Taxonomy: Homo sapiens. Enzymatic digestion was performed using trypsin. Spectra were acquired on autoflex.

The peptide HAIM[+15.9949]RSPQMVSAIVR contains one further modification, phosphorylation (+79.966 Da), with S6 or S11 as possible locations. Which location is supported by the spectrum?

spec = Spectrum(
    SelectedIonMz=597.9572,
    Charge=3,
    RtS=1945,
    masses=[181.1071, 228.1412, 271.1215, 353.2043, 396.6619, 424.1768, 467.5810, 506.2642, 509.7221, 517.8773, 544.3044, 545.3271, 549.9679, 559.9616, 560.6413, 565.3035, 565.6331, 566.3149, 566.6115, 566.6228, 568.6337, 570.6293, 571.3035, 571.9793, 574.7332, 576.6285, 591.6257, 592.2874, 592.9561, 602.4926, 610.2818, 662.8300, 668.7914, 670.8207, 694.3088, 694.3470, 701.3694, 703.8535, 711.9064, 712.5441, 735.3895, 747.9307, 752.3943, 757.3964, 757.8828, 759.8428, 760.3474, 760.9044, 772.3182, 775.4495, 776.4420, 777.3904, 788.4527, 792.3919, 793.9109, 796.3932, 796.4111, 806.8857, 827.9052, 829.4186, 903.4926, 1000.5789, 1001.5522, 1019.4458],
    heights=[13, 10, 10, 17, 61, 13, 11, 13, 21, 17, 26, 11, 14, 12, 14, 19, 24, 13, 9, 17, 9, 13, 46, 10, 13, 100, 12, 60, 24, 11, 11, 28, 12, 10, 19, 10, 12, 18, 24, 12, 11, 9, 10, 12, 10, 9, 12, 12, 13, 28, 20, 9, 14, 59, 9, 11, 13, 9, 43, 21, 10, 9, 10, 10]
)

Agreement with b6^2+ at 396.6619, b9^2+ at 574.7332 and y7 at 775.4495 is found for S6 but not for S11. HAIM[+15.9949]RS[+79.9663]PQMVSAIVR, modified at S6.

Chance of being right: 98%
Annotation: 181.11 = a2; 396.66 = b6^2+; 545.33 = y5; 565.30 = precursor-98^3+; 565.63 = precursor-98^3+ isotope; 574.73 = b9^2+; 576.63 = precursor-64^3+; 592.29 = precursor-17^3+; 694.31 = b12-18^2+; 694.35 = b6-98; 759.84 = b13^2+; 760.35 = b13^2+ isotope; 775.45 = y7; 792.39 = y13^2+; 827.91 = y14^2+; 903.49 = y8; 1000.58 = y9